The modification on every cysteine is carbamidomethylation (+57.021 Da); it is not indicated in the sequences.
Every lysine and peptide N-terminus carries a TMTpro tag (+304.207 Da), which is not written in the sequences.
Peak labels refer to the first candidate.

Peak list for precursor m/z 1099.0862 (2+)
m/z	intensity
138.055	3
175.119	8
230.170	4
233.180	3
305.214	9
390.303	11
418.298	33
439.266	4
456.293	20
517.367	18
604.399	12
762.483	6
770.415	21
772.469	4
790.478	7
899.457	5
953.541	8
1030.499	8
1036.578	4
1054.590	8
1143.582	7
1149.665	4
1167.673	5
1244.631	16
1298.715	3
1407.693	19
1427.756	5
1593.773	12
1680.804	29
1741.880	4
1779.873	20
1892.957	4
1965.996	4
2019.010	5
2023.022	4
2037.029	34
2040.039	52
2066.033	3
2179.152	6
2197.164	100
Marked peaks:
- y1 +R, 175.12
- y4 +PIA, 456.29
- y7 +GQE, 770.42
- y8 +E, 899.46
- y9 +M, 1030.50
- y10 +L, 1143.58
- y11 +T, 1244.63
- y12 +Y, 1407.69
- y13 +W, 1593.77
- y14 +S, 1680.80
- y15 +V, 1779.87
- b1 +L, 418.30
- b2 +V, 517.37
- b3 +S, 604.40
- b4 +W, 790.48
- b5 +Y, 953.54
- b6 +T, 1054.59
- b7 +L, 1167.67
- b8 +M, 1298.72
- b9 +E, 1427.76
- b12 +GQE, 1741.88
- y4-NH3, 439.27
- b4-H2O, 772.47
- b6-H2O, 1036.58
- b7-H2O, 1149.67
- a1, 390.30
- a4, 762.48
- parent, 2197.16
- intact tag, 305.21
ID: LVSWYTLMEGQEPIAR (99%)
Mods: only the fixed ones; Share of listed intensity explained: 77%; Bond coverage: 11 of 15; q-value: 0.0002; From protein: Ubiquitin carboxyl-terminal hydrolase 15 (Usp15, Q9R085); Residues: 100-115; Measured neutral mass: 2196.158 Da

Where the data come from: organism=Rattus norvegicus. Sample details: material: hippocampus; time: aged (70 weeks old at start); tmt mix: ethanol gavage and water gavage rats; fraction: 14. Proteins were subjected to digestion with trypsin. For these measurements the instrument was Q Exactive HF.